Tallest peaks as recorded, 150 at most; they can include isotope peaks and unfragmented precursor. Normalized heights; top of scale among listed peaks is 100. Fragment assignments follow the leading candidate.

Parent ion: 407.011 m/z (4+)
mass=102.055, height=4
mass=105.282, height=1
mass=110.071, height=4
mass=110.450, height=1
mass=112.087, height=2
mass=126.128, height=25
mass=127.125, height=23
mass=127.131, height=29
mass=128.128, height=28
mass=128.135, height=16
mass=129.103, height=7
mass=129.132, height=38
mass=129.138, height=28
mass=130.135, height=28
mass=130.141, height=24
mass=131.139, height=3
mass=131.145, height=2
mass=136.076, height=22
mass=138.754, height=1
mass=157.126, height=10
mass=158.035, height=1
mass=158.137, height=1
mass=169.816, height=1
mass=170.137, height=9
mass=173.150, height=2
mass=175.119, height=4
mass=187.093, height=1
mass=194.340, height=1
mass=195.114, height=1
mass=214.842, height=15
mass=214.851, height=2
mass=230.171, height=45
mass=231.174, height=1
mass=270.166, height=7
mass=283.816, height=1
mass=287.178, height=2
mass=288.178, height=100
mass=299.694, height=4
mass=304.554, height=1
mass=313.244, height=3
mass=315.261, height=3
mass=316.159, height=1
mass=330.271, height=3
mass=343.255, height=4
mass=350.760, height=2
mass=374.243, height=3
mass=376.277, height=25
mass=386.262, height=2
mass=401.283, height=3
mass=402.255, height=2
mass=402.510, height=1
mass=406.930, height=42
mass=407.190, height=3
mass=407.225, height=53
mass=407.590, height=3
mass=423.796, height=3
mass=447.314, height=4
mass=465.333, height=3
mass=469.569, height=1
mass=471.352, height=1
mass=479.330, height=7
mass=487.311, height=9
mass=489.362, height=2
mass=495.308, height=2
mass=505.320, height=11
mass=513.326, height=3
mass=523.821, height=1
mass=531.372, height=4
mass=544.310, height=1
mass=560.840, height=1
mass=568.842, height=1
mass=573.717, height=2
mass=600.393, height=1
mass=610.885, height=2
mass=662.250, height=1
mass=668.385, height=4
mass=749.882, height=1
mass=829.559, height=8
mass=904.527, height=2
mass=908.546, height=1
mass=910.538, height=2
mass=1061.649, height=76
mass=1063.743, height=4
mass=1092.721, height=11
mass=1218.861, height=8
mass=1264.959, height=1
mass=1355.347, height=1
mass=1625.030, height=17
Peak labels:
| m/z | ion |
|---|---|
| 376.277 | y(1)+ +K(+229.16) |
| 505.320 | y(2)+ +E |
| 668.385 | y(3)+ +Y |
| 513.326 | y(4)++ +K(+229.16) |
| 471.352 | b(2)+ +LK(+229.16) |
| 600.393 | b(3)+ +E |
| 479.330 | b(4)++ +K(+229.16) |
| 374.243 | b(5)+++ +Y |
| 487.311 | y(2)-H2O+ |
| 568.842 | y(5)-H2O++ |
| 402.510 | prec-H2O++++ |
| 1625.030 | prec+ |
| 102.055 | Imm-E |
| 136.076 | Imm-Y |
| 230.171 | whole tag |
| 126.128 | reporter |
| 127.125 | reporter |
| 127.131 | reporter |
| 128.128 | reporter |
| 128.135 | reporter |
| 129.132 | reporter |
| 129.138 | reporter |
| 130.135 | reporter |
| 130.141 | reporter |
| 131.139 | reporter |
| 131.145 | reporter |
| 231.174 | whole tag isotope |
Call: LK(+229.16)EK(+229.16)YEK(+229.16) - 99%
PTMs: a TMT 6/10/11-plex tag on K2, a TMT 6/10/11-plex tag on K4 and a TMT 6/10/11-plex tag on K7
Molecular formula: C67[13C]12H132N13[15N]3O19
Calculated mass: 1624.0168 Da
Bond coverage: 5 of 6

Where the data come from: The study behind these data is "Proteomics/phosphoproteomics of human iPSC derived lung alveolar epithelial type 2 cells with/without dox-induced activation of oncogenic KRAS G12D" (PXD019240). The sample was sourced from Homo sapiens. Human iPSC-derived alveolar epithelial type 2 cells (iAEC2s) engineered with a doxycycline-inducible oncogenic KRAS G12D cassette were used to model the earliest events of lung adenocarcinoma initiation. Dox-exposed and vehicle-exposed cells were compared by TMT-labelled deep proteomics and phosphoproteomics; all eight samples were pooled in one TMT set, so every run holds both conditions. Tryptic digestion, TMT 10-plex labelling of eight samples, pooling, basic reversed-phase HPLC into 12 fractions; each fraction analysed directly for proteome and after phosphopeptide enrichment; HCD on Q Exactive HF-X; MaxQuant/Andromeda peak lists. Recorded for this sample: strain: iPSC line with NKX2-1 GFP and SFTPC tdTomato reporters; material: iPSC-derived alveolar epithelial type 2 cells; genotype: doxycycline-inducible KRAS G12D in AAVS1; extract: whole proteome; tmt mix: doxycycline vs vehicle. The enzyme used for digestion was trypsin. Measurements were performed with Q Exactive HF-X as the instrument. Multiply charged fragments may be listed at their singly charged m/z, since the data were charge-deconvoluted.